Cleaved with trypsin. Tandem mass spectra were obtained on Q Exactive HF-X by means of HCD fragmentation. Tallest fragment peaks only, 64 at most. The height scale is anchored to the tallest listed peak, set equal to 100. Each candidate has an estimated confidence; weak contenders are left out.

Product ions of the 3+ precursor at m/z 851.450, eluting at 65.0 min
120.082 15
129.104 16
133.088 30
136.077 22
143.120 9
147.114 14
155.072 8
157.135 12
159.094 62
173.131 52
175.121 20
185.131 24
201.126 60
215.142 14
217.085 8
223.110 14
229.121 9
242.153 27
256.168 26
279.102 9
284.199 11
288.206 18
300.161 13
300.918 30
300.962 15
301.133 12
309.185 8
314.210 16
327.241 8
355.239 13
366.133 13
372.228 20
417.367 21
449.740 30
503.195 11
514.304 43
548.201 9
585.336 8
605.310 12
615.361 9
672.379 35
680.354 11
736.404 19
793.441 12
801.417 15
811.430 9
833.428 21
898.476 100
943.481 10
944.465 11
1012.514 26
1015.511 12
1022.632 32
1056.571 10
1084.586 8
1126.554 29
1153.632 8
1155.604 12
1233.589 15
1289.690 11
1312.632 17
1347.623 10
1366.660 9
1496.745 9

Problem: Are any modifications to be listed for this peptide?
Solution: No, nothing to report.

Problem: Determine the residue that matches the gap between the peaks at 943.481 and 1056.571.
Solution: Spacing 113.090 -> leucine or isoleucine (L/I), residue mass 113.084.

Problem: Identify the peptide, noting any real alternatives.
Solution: TVLADLDNTLLAWNNPEGTPELR, confident, 99%

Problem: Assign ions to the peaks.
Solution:
y8 898.48
W immonium 159.09
b2 201.13
a2 173.13
y4 514.30
y6 672.38
y8^2 449.74
y10 1126.55
y9 1012.51
y1 175.12
y2 288.21
y11 1312.63
b3 314.21
y7 801.42
internal TL 215.14
internal LAD 300.16
internal WN 301.13
internal VLA 284.20
b10 1056.57
b9 943.48
y13 1496.75
y5 615.36
y12-NH3 1366.66
internal DL 229.12
Looks chimeric with: ALAVLSMAFFDYPQK/2 at m/z 850.95, with y1 147.11, b2 185.13, b3 256.17, b4 355.24, y3 372.23, y7 944.47